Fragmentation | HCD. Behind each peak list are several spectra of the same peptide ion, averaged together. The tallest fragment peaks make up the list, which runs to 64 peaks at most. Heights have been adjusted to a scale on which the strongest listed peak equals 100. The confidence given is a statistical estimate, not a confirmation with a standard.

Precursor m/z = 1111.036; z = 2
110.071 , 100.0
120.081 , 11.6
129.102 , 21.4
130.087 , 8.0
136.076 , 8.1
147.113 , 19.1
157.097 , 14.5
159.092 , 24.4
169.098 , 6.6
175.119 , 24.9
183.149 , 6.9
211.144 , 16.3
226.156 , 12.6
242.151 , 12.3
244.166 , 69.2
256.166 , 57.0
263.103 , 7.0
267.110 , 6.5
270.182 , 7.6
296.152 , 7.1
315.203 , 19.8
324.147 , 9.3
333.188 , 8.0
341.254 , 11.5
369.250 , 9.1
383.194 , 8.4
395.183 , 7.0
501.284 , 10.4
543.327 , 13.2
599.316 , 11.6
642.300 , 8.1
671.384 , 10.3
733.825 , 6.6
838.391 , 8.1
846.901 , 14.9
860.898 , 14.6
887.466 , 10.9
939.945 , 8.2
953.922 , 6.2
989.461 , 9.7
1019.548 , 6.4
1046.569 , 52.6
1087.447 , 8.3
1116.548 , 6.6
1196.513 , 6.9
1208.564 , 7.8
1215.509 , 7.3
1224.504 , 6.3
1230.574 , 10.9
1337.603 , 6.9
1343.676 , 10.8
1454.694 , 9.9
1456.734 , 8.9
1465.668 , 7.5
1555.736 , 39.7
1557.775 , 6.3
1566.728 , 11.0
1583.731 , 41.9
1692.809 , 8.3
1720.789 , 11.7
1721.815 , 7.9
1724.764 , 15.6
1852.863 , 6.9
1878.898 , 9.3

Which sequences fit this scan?
1. VGVLQGTTQETFGNEHWAPK with a sodium ion in place of a proton (+21.982 Da); the site is not settled [0.99]

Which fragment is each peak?
110.071 -> imm. H, 120.081 -> imm. F, 129.102 -> a2, 130.087 -> y1-17, 147.113 -> y1, 157.097 -> b2, 159.092 -> imm. W, 169.098 -> int(AP), 226.156 -> y2-18, 242.151 -> int(LQ), 244.166 -> y2, 256.166 -> b3, 267.110 -> int(EH), 270.182 -> int(GVL), 296.152 -> int(HW-28), 315.203 -> y3, 324.147 -> int(HW), 341.254 -> a4, 369.250 -> b4, 395.183 -> int(HWA), 501.284 -> y4, 860.898 -> b16^2, 989.461 -> b18^2, 1337.603 -> y11, 1454.694 -> b14, 1465.668 -> y12, 1555.736 -> a15, 1583.731 -> b15, 1692.809 -> a16, 1720.789 -> b16, 1721.815 -> b16 13C, 1724.764 -> y15

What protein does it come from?
Histidine-binding periplasmic protein (hisJ, P0AEU0), residues 136 to 155.